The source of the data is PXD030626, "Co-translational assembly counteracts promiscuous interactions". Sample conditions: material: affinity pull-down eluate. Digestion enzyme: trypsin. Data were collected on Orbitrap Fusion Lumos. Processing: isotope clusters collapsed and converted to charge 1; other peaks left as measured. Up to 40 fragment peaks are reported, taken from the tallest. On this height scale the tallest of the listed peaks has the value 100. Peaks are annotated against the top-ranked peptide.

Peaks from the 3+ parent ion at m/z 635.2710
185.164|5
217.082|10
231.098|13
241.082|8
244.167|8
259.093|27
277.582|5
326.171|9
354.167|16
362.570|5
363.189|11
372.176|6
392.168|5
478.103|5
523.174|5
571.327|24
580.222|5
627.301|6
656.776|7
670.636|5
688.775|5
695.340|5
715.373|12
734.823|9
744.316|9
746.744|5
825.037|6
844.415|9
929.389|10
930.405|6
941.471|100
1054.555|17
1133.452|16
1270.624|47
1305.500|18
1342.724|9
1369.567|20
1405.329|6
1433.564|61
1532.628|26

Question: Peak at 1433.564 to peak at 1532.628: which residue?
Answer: The distance between the peaks is 99.064, which fits the residue mass of valine (V), 99.068.

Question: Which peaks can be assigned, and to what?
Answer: 231.098 -> a2 | 241.082 -> b2-H2O | 259.093 -> b2 | 354.167 -> b3-H2O | 363.189 -> y3 | 372.176 -> b3 | 656.776 -> y13-CH4SO(2+) | 688.775 -> y13(2+) | 744.316 -> y6 | 929.389 -> y8 | 1133.452 -> y10 | 1305.500 -> y12 | 1369.567 -> y14-CH4SO | 1433.564 -> y14 | 1532.628 -> y15

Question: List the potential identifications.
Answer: EEIVGAGDGM[Oxidation]GQHDESEK
Conf.: very strong, 99%
Not ruled out: nothing close

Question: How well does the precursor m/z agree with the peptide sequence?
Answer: The theoretical value, m/z 635.2707, yields a relative error of +0.5 ppm.

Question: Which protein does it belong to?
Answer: Protein SSP120 (SSP120, P39931), residues 86 to 103.

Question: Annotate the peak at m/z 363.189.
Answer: It is y3 at m/z 363.189: the last 3 residues (SEK), charge 1+.

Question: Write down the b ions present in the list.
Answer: b2 and b3.